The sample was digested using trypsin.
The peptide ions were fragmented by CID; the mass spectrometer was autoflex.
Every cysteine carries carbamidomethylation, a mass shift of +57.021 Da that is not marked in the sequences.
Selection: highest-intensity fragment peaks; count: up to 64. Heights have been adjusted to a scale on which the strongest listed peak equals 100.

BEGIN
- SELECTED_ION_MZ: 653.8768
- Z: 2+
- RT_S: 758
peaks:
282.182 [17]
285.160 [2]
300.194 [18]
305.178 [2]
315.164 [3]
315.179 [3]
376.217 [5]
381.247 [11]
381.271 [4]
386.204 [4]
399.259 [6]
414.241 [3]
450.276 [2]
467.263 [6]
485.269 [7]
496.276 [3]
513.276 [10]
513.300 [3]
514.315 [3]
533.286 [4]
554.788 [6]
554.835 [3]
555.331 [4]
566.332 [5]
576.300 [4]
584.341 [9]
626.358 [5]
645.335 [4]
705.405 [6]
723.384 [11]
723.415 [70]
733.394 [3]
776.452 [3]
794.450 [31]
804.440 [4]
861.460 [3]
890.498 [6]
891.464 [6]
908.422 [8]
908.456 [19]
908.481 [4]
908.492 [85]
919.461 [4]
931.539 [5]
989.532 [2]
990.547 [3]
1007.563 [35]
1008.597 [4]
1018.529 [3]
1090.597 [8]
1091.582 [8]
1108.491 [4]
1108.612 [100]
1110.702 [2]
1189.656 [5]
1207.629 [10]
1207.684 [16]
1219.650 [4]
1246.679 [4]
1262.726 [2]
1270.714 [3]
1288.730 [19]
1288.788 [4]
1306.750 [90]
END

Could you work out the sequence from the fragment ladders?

A precursor at m/z 653.8768 with charge 2+ means a neutral mass of 1305.739 Da.

y series, read from the C-terminus, starting from water plus a proton (19.018):
y 305.178: +286.160 = residues left unassigned
y 376.217: +71.039 = A
y 513.276: +137.059 = H
y 626.358: +113.082 = L/I
y 723.415: +97.057 = P
y 794.450: +71.035 = A
y 908.492: +114.042 = N
y 1007.563: +99.071 = V
y 1108.612: +101.049 = T
y 1207.684: +99.072 = V
Delta (MH+ - last y): 99.06 = V

b-ion series, N-terminus onward, starting at 1.007 (a proton):
b 300.194: +299.187 = residues left unassigned
b 399.259: +99.065 = V
b 513.300: +114.041 = N
b 584.341: +71.041 = A
b 931.539: +347.198 = residues left unassigned

What the steps support is VVTVNAPLHA(286.160 Da); they leave the rest open. L stands for leucine or isoleucine, which have the same mass.

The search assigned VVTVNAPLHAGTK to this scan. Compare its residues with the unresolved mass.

286.160: GTK, 286.164 by calculation
Total: 1305.740 Da calculated, 1305.739 Da from the precursor.

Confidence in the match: very high
Fragment matches:
| m/z | ion |
|---|---|
| 1108.612 | y11 |
| 1306.750 | parent |
| 908.492 | y9 |
| 723.415 | y7 |
| 1007.563 | y10 |
| 794.450 | y8 |
| 300.194 | b3 |
| 282.182 | b3-H2O |
| 1207.684 | y12 |
| 381.247 | b4-H2O |
| 513.276 | y5 |
| 584.341 | b6 |
| 1090.597 | y11-H2O |
| 1091.582 | y11-NH3 |
| 891.464 | y9-NH3 |
| 890.498 | y9-H2O |
| 705.405 | y7-H2O |
| 399.259 | b4 |
| 1189.656 | y12-H2O |
| 626.358 | y6 |
| 566.332 | b6-H2O |
| 376.217 | y4 |
| 931.539 | b9 |
| 386.204 | internal TVNA |
| 513.300 | b5 |
| 315.164 | internal TVN |
| 990.547 | y10-NH3 |
| 776.452 | b8-H2O |
| 496.276 | b5-NH3 |
| 305.178 | y3 |